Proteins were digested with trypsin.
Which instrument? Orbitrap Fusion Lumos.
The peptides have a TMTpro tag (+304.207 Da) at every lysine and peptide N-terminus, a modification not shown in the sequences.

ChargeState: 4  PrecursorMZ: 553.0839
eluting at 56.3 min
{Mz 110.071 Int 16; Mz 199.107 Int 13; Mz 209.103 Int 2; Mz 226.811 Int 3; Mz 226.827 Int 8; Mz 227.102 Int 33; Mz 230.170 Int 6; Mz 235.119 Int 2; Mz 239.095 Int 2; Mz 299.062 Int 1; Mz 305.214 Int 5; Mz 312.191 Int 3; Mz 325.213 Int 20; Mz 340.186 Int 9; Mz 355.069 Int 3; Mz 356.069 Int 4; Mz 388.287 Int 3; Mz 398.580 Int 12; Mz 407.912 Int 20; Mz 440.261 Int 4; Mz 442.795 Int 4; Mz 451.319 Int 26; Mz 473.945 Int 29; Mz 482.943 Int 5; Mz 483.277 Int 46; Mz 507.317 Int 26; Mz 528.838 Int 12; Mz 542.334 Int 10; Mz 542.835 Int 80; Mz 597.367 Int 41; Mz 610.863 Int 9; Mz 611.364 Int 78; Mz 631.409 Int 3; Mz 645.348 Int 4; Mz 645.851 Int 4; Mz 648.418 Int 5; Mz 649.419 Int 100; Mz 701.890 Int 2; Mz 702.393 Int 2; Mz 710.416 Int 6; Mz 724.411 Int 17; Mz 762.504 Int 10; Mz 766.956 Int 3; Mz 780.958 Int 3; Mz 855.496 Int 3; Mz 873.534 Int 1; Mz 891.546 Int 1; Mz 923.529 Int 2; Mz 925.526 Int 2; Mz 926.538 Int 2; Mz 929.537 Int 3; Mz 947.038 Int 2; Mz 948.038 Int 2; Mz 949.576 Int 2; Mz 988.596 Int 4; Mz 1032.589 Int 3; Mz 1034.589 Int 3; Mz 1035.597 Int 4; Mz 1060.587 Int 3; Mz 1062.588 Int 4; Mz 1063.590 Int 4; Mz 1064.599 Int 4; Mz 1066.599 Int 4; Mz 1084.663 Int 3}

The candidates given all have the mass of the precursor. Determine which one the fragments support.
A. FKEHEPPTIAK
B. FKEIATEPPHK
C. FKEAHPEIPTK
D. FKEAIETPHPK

Option: C; peptide: FKEAHPEIPTK. Matched fragment ions of the b and y series: 3 for A, 3 for B, 16 for C and 5 for D.

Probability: 99%
What each peak is: 649.419 (y3), 542.835 (b4++), 611.364 (b5++), 483.277 (b7+++), 227.102 (int PE), 451.319 (y1), 507.317 (b3++), 407.912 (b5+++), 325.213 (y3++), 724.411 (b7++), 110.071 (H immonium), 199.107 (int PT), 762.504 (y4), 340.186 (int PEI), 305.214 (tag ion), 988.596 (y6), 442.795 (b2++), 440.261 (b6+++), 312.191 (int IPT), 1084.663 (b4), 631.409 (y3-H2O), 780.958 (b8++), 235.119 (int HP), 209.103 (int AH), 891.546 (y5), 873.534 (y5-H2O)